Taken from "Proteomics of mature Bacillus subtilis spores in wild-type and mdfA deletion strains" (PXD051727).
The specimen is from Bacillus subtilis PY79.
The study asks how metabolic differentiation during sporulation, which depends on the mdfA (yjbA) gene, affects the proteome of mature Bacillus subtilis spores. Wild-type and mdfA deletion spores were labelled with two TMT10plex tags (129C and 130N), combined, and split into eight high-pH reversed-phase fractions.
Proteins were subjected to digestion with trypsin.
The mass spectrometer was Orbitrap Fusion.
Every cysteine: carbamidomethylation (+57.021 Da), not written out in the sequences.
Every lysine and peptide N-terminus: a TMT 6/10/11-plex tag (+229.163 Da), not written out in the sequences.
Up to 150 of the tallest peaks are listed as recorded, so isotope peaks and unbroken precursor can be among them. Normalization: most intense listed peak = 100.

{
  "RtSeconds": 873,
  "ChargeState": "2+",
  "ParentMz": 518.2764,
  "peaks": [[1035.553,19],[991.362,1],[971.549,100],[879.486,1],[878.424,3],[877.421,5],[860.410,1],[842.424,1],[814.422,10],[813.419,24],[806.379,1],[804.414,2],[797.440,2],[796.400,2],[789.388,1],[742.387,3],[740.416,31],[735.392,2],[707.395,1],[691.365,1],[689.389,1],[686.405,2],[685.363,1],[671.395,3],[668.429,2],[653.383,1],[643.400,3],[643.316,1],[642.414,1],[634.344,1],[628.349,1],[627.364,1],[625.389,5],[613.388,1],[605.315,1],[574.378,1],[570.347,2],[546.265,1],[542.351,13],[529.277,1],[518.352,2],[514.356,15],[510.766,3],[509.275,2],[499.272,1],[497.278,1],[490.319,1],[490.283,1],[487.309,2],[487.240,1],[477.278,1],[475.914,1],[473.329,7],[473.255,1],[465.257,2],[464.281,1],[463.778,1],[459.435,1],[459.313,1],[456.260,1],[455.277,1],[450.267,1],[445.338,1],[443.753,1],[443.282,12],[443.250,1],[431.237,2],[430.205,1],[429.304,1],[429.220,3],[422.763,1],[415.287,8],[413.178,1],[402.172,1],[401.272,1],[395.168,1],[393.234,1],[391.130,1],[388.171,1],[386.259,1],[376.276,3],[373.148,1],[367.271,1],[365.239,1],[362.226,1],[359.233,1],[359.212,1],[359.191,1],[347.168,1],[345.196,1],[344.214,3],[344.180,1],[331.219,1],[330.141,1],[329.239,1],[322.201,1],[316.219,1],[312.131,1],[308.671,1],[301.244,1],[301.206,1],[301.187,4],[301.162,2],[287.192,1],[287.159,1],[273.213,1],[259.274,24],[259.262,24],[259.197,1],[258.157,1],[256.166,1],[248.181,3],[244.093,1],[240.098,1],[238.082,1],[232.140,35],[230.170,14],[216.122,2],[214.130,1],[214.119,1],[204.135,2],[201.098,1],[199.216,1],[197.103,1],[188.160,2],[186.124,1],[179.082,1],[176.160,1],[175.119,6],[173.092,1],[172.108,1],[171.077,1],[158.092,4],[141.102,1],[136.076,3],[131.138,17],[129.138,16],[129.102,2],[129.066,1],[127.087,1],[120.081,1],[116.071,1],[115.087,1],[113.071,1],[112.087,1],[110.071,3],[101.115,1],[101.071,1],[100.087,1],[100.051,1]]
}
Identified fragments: 175.119 [y1 +R], 232.140 [y2 +G], 347.168 [y3 +D], 287.192 [b1 +G], 344.214 [b2 +G], 443.282 [b3 +V], 542.351 [b4 +V], 689.389 [b5 +M(ox)], 804.414 [b6 +D], 158.092 [y1-NH3], 214.130 [y2-H2O], 330.141 [y3-NH3], 430.205 [y4-CH4SO], 529.277 [y5-CH4SO], 685.363 [y7-CH4SO], 625.389 [b5-CH4SO], 740.416 [b6-CH4SO], 797.440 [b7-CH4SO], 259.197 [a1], 316.219 [a2], 415.287 [a3], 514.356 [a4], 509.275 [precursor-H2O^2+], 1035.553 [precursor], 256.166 [internal GVV], 112.087 [imm R-NH3], 230.170 [intact tag], 129.138 [tag reporter], 131.138 [tag reporter]
Best candidate: GGVVM(ox)DGR [99%]
Theoretical neutral mass: 1034.5382 Da
Error: +0.1 ppm
Explained intensity: 40%
Bond coverage: 7 of 7
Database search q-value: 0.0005
Observed mass: 1034.538 Da
Order taken from the database: none